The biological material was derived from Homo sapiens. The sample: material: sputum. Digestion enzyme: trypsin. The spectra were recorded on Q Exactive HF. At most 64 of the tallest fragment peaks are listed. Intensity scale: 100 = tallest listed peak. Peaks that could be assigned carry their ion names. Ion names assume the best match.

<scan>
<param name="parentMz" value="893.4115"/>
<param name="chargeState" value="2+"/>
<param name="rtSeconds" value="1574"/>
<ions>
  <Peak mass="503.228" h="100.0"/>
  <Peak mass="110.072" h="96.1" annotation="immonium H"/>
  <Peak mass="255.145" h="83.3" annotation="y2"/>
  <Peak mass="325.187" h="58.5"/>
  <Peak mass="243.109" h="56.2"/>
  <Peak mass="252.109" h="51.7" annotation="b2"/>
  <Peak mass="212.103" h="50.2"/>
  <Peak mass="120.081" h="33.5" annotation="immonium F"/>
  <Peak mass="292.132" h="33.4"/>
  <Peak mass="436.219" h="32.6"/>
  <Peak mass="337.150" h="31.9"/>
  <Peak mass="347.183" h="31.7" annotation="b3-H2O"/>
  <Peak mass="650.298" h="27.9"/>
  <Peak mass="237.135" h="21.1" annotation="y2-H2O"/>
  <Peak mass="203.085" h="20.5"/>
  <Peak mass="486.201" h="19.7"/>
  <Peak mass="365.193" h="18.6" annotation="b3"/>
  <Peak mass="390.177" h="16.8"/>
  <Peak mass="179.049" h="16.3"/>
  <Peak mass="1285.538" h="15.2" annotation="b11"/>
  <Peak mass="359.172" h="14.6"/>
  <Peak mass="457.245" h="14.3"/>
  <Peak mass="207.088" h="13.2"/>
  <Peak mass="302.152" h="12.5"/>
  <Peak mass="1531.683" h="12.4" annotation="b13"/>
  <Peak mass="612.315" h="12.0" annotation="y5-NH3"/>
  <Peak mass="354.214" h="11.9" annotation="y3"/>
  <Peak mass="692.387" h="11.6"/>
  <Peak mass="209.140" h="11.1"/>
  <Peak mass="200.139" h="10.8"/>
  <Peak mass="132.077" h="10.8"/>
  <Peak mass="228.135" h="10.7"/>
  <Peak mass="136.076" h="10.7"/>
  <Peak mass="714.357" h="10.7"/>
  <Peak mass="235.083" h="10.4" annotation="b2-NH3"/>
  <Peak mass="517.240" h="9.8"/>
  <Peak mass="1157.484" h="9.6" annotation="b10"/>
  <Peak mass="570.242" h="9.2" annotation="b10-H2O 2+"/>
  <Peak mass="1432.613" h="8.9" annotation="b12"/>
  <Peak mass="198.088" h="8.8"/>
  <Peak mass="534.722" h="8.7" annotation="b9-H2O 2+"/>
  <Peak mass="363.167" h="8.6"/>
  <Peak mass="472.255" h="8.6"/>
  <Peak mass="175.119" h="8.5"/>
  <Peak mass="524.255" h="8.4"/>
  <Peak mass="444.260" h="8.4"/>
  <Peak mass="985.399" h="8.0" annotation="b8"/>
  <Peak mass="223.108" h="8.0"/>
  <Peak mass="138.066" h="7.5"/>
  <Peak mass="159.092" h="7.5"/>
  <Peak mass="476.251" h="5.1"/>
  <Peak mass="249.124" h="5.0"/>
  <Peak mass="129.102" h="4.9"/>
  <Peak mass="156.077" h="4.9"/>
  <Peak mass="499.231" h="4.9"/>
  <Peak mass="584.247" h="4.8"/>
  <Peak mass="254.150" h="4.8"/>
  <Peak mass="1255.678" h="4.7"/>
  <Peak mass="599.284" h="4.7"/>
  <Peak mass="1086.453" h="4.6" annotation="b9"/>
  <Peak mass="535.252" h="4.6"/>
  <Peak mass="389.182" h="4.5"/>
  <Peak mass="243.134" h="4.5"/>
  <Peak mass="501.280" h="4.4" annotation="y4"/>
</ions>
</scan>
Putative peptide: HNLFDDENTAQFVHV
Match confidence: 0.99
Other possibilities: none found
PTMs: none
Molecular formula: C79H112N22O26
Bond coverage: 8 of 14
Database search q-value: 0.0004
Organism: Homo sapiens
Peptide ends: one end was not made by the enzyme
Order taken from the database: H1-N2, F4-N8, H14-V15